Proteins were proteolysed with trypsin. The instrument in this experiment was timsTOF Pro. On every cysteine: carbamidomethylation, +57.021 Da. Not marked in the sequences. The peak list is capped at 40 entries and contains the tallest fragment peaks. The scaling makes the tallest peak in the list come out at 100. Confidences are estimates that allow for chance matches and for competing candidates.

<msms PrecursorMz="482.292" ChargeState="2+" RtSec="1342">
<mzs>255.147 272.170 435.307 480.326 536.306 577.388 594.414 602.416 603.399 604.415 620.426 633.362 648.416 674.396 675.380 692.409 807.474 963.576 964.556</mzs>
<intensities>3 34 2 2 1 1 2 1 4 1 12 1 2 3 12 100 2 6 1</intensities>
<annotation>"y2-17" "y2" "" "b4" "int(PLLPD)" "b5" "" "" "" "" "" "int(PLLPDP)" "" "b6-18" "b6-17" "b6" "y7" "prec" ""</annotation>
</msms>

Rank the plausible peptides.
RPLLPDPR (0.99)

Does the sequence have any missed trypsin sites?
Count: 0.

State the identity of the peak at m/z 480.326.
m/z 480.326 is b4: the first 4 residues (RPLL), charge 1+.